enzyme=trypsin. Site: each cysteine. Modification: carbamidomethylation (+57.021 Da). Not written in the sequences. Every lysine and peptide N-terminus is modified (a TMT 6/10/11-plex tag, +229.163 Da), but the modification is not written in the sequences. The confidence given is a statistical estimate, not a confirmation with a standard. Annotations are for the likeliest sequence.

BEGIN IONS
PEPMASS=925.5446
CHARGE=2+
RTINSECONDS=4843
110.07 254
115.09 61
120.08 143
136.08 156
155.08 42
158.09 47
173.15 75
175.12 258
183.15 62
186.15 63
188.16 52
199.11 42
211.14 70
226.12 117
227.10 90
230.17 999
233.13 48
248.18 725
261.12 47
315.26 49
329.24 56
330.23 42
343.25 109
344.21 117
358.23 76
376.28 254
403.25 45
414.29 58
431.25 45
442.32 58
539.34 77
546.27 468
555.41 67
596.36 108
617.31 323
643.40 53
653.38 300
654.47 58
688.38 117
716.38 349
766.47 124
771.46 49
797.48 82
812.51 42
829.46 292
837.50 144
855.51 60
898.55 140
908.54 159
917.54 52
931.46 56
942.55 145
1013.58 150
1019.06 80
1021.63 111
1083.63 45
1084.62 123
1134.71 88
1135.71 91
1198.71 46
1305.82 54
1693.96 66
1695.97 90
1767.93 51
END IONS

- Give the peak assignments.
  {"Imm-Y": 136.08, "whole tag": 230.17, "b1": 344.21, "y1": 376.28, "a2": 403.25, "b2": 431.25, "y2": 539.34, "b3": 546.27, "y3": 596.36, "b4": 617.31, "y4": 653.38, "a5": 688.38, "b5": 716.38, "y5": 766.47, "b6": 829.46, "y6": 837.50, "y7": 908.54, "b7": 942.55, "b8": 1013.58, "y8": 1021.63, "b9": 1084.62, "y9": 1134.71, "y9 isotope": 1135.71}

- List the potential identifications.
    NSDAVLLAAIGGYK, probability 99%